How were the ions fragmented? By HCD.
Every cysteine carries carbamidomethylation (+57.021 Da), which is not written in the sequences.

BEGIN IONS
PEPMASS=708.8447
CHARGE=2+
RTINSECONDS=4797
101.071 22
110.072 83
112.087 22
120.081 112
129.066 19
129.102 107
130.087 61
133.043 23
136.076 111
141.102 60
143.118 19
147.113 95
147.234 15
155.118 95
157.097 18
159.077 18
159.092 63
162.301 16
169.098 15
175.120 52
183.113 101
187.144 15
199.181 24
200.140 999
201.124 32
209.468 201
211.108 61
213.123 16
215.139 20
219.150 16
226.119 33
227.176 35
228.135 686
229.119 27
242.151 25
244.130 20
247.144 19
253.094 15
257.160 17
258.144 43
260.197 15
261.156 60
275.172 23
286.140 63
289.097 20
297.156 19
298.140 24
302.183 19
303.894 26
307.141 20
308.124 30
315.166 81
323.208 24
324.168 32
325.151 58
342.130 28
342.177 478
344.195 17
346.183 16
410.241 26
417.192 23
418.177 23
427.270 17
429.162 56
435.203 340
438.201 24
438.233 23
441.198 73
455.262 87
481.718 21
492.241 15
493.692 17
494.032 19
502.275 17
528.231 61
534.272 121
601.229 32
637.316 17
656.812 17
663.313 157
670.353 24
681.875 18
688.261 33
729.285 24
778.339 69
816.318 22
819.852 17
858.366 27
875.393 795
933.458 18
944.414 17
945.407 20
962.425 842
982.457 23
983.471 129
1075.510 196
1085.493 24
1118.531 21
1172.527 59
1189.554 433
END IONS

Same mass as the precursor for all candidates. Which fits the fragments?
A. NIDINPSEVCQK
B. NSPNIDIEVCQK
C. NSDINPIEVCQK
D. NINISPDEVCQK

D
Looking at matched b and y ions, we get 7 for A, 6 for B, 5 for C and 15 for D.

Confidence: confident
Annotated peaks: 101.07 is imm Q; 129.10 is y1-H2O+; 130.09 is y1-NH3+; 133.04 is imm C(cam); 147.11 is y1+; 183.11 is int(IS-H2O); 200.14 is a2+; 201.12 is int(IS); 211.11 is b2-NH3+; 228.14 is b2+; 229.12 is int(EV); 257.16 is y2-H2O+; 258.14 is y2-NH3+; 275.17 is y2+; 289.10 is int(CQ); 297.16 is int(NIS-H2O); 315.17 is int(NIS); 324.17 is b3-H2O+; 325.15 is b3-NH3+; 342.13 is int(PDE); 342.18 is b3+; 417.19 is y3-H2O+; 418.18 is y3-NH3+; 427.27 is a4+; 429.16 is int(SPDE); 435.20 is y3+; 438.20 is y7++; 438.23 is b4-NH3+; 441.20 is int(PDEV); 455.26 is b4+; 481.72 is y8++; 534.27 is y4+; 601.23 is int(PDEVC); 663.31 is y5+; 729.29 is int(PDEVCQ); 778.34 is y6+; 858.37 is y7-NH3+; 875.39 is y7+; 944.41 is y8-H2O+; 945.41 is y8-NH3+; 962.43 is y8+; 1075.51 is y9+; 1172.53 is y10-NH3+; 1189.55 is y10+